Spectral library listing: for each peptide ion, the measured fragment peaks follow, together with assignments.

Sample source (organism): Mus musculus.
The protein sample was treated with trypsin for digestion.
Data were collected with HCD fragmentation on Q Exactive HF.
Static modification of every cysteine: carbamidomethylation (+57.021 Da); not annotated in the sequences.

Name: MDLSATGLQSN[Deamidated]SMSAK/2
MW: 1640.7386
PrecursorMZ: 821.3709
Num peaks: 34
120.0808 21
129.1018 100 y1-H2O
130.0861 49 y1-NH3
136.0753 80
147.1127 50 y1
175.1184 88
183.1122 11
201.1228 25 y2-NH3
205.9392 14
215.1382 27
223.6272 35
223.6499 16
243.1327 46
244.1640 24
247.0739 96 b2
258.7504 12
274.1213 22
275.8546 12
305.1802 22 y3
312.1765 23
345.2209 16
396.9847 14
409.1869 15
515.0332 13
523.2529 60 y5
638.2772 14 y6
725.3116 50 y7
881.8540 15
888.4492 26
931.9792 20
1023.4660 49 y10
1108.5477 17
1110.5164 16
1124.5223 18 y11
Probability correct: 0.99

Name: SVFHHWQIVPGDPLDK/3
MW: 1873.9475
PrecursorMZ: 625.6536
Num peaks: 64
120.0806 41 imm(F)
129.1020 35 y1-H2O
130.0648 22
130.0861 17 y1-NH3
136.0755 16
143.1176 11
147.1124 22 y1
159.0910 23 imm(W)
159.1124 66 a2
172.1145 7
173.1281 9
175.1189 23
183.1489 16 int PL-CO
185.1643 15
187.1067 16 b2
197.1279 9 int VP
199.1797 20
200.1021 11
201.1230 9
211.1432 12 int PL
217.1363 20
226.1181 8
227.1750 7
262.1386 35 y2
270.1075 40 int PGD
285.1912 11
313.1859 15
326.1705 25 int DPL
344.1797 8
367.1592 10 int PGDP
368.6679 11
371.1913 20 y7^2
375.2218 8 y3
397.6881 8 b6^2
406.2012 24
412.2538 10
422.1914 11 int FHH
444.2576 19
447.7200 25
452.2556 8
454.2619 9 y4-H2O
461.7177 70 b7^2
472.2751 100 y4
480.2453 10 int PGDPL
504.2631 15
518.2627 15 b8^2
580.2971 14 a5
581.3113 18
587.3019 11 y5
595.2707 30 int PGDPLD
608.2854 24 b5
644.3212 16 y6
723.3788 7
736.3223 14
741.3748 96 y7
767.3897 14
793.3789 9
794.3717 23 b6
838.4242 20
922.4271 34 b7
937.5001 19
1005.4803 10
1022.5106 14
1035.5183 13 b8
Probability correct: 0.99

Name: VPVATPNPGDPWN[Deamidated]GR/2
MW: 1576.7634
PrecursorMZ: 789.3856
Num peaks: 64
120.0809 2
123.3834 2
129.1026 8
130.0864 2
136.0752 4
147.1125 2
169.1330 39 a2
171.1120 4 int VA
173.0914 4 int AT
175.1185 7 y1
184.1070 2 int PN-CO
187.1069 4
197.1071 2
197.1279 60 b2
212.1025 14 int PN
215.1030 5
232.1396 66 y2
254.1488 2 int VAT-H2O
268.1647 35 int PVA
270.1089 2 int PGD
272.1618 2 int VAT
278.1857 5 b3-H2O
285.1906 2
296.1959 12 b3
314.1694 5
325.1854 4
329.1557 2 y3-H2O
339.2373 7 a4
347.1662 14 y3
351.2012 19
352.2107 2
367.2328 18 b4
369.2120 18 int PVAT
402.2422 2
423.2596 4
440.2845 5 a5
450.2691 9 b5-H2O
468.2808 13 b5
481.2009 10 int PNPGD
555.7491 4 y10^2
612.2855 2
613.2714 2 y5-NH3
630.2968 100 y5
668.2607 2 int PGDPWN[Deamidated]
679.3693 4 b7
730.8451 2 y14-H2O^2
770.3746 5
780.3830 2 precursor-H2O^2
801.3927 5
879.3597 2
899.3964 21 y8
948.4816 2 b10
1013.4417 5 y9
1033.4584 2
1037.5142 4
1110.4933 66 y10
1110.7732 2
1133.5372 4
1165.5732 2
1211.5448 11 y11
1212.5333 4
1282.5829 18 y12
1283.5698 7
1381.6455 8 y13
Probability correct: 0.99

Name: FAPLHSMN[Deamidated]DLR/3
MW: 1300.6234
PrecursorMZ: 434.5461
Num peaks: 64
120.0806 100 imm(F)
129.1019 14
130.0649 3
130.0860 9
136.0753 17
141.1019 2 int AP-CO
147.1123 13
153.0656 2
154.0972 4
155.0810 2
158.0917 4 y1-NH3
159.0905 4
166.0618 1
169.0967 2 int AP
171.0757 14
173.1278 4
175.1184 17 y1
182.0918 6
183.1485 8 int PL-CO
186.0875 4
191.1172 18 a2
198.0866 2
201.1227 2
211.1440 2 int PL
219.0790 9 int SM
219.1119 4 b2
221.0754 2
222.2229 2
223.1553 2 int LH-CO
225.0976 4 int HS
226.1544 3
234.1230 2
244.1646 20
247.0747 2 int MN[Deamidated]
249.1231 2
249.1591 3
251.1488 6 int LH
252.0978 2
269.1231 5
271.1750 3 y2-NH3
272.1705 11
277.1530 4
287.1347 2
288.2018 45 y2
294.1799 8
343.2324 2
345.1535 3
348.2048 4
366.1749 3
403.2285 9 y3
409.2077 3
428.1914 3 y7-H2O^2
437.1958 6 y7^2
509.1831 2
518.2524 7 y4
568.1814 2
573.2676 4
586.1865 3
592.3135 2
620.3862 2
649.2955 4 y5
736.3265 12 y6
873.3843 5 y7
986.4749 2 y8
Probability correct: 0.99

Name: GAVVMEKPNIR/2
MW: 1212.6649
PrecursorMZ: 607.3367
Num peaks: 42
120.0808 38
129.0657 15 b2
129.1020 89
130.0864 11
143.1191 7
147.1124 34
150.8486 7
155.0796 8
155.1185 10
159.0907 10
175.1184 45 y1
180.9758 8
183.1126 26
211.1445 7
223.5738 10
223.5948 9
225.0420 14
228.1332 100 b3
231.1141 10 int VM
239.0916 10
240.0971 12
240.1318 10
244.1653 14
253.0914 7
260.1949 12
266.1504 7
275.1704 9
299.0596 9
327.2018 10 b4
337.9916 6
348.1562 12
444.2397 11 y7^2
482.2664 7 y4-NH3
492.2644 11
493.7751 7 y8^2
499.2968 65 y4
627.3950 59 y5
756.4361 63 y6
810.2303 7
887.4744 98 y7
919.5061 8
986.5408 39 y8
Probability correct: 0.99

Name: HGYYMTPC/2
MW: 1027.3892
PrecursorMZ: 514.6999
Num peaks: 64
120.0806 3
122.0712 1
129.1020 15
130.0863 5
133.0428 5 imm(C(cam))
136.0753 87 imm(Y)
147.1126 8
150.0655 2
162.0211 7
166.0969 1
167.0923 4 a2
171.1128 2 int TP-CO
175.1184 6
179.0479 62 y1
187.1434 4
190.1214 1
195.0871 31 b2
199.1075 3 int TP
215.1384 2
216.1336 4
233.1012 2
233.1273 23
234.1450 25
235.1434 39
239.1129 2
261.1227 19
263.1382 6
276.1003 100 y2
296.1349 1
299.1370 3
304.9748 2
312.1770 3
330.1526 3 a3
340.1388 18 b3-H2O
349.1703 3
358.1495 21 b3
360.1902 4
377.1484 2 y3
383.1912 7
384.1547 3 int GYY
385.2191 3
388.1819 2
396.1628 3
402.6761 5
406.1914 13
435.1833 3
489.1893 1
493.2162 8 a4
505.2607 19
521.2117 18 b4
532.2399 10
576.2547 5
585.3342 2
624.2557 3 a5
628.3746 4
640.3116 1
652.2510 7 b5
656.3691 3
668.3203 13
725.3071 4 a6
735.2812 5
753.2942 1 b6
765.3745 19
789.3589 3
Probability correct: 0.99